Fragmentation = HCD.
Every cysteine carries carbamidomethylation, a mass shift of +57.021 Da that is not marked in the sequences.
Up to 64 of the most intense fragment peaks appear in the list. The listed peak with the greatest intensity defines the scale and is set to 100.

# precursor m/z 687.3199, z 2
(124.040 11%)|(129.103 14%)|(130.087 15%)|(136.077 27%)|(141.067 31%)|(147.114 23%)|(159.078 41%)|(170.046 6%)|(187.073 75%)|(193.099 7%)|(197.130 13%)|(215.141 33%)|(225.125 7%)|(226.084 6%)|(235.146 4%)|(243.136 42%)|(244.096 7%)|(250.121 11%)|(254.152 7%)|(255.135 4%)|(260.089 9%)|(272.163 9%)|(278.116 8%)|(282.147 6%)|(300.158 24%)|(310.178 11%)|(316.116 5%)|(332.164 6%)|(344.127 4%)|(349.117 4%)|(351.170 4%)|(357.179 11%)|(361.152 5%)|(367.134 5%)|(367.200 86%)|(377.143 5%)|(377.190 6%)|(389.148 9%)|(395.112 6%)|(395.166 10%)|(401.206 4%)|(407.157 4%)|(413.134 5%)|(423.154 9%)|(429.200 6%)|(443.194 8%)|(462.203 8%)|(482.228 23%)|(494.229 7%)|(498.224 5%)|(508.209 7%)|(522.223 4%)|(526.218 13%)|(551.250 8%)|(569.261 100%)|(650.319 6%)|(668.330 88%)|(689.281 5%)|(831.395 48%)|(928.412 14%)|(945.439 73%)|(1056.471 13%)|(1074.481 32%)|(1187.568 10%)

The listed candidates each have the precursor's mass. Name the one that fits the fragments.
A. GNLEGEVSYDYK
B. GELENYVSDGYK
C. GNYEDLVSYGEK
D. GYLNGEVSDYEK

Best fit: B
Matched b and y fragment ions: 2 for A, 13 for B, 1 for C and 1 for D.

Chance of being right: 99%
Ion assignments: 129.103 = y1-H2O, 130.087 = y1-NH3, 136.077 = immonium Y, 147.114 = y1, 159.078 = a2, 187.073 = b2, 215.141 = int(EL-CO), 225.125 = int(EL-H2O), 226.084 = int(EN-H2O), 243.136 = int(EL), 244.096 = int(EN), 250.121 = int(NY-CO), 260.089 = int(SDG), 272.163 = a3, 278.116 = int(NY), 282.147 = b3-H2O, 300.158 = b3, 310.178 = y2, 357.179 = int(LEN), 367.200 = y3, 389.148 = int(ENY-H2O), 401.206 = a4, 407.157 = int(ENY), 423.154 = int(SDGY), 429.200 = b4, 482.228 = y4, 526.218 = b5-NH3, 551.250 = y5-H2O, 569.261 = y5, 650.319 = y6-H2O, 668.330 = y6, 689.281 = b6-NH3, 831.395 = y7, 928.412 = y8-NH3, 945.439 = y8, 1056.471 = y9-H2O, 1074.481 = y9, 1187.568 = y10